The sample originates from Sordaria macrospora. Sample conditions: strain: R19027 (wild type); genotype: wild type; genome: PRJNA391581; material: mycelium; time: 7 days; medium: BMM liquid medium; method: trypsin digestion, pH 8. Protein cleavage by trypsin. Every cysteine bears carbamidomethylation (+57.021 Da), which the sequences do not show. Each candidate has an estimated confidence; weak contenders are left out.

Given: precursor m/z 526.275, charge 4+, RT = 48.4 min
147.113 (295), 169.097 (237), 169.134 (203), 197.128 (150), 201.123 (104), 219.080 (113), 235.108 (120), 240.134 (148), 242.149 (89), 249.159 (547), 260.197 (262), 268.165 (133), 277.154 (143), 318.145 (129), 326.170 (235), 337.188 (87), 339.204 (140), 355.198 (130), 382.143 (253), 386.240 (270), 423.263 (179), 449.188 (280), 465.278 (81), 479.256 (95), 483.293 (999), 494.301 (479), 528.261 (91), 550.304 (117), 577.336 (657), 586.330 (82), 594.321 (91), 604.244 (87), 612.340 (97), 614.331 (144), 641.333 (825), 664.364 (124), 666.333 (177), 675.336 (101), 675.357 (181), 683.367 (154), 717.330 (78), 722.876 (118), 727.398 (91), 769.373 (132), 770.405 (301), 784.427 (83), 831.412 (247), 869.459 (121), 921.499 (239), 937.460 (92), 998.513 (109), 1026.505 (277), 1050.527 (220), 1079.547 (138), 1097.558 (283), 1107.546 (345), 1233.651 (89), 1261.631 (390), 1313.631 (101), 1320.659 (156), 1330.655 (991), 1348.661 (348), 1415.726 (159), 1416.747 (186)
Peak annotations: y1 (147.113), y2 (260.197), y3 (423.263), y4 (494.301), y5 (641.333), b2 (277.154), b5 (614.331), b7 (784.427), b8 (921.499), b9 (1050.527), b10 (1107.546), b12 (1261.631), b13 (1348.661), y5-CH4SO (577.336), b13-H2O (1330.655), b16-H2O(2+) (831.412), a2 (249.159), a5 (586.330), int LS (201.123), int M[Oxidation]A (219.080), int AY (235.108), int PGSI (355.198), int M[Oxidation]AY (382.143)
Best match: YLSHLIGHEGPGSIM[Oxidation]AYIK - 99%
Mods: oxidation on M15 | Elemental formula: C96H148N24O27S | Calculated monoisotopic mass: 2101.0666 Da | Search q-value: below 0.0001 | Protein match: Uncharacterized protein (SMACR_12071, A0A8S8ZY69) | Organism: Sordaria macrospora | Residues whose order the peaks leave open: Y1-L2, S3-L5, I6-G7, P11-G12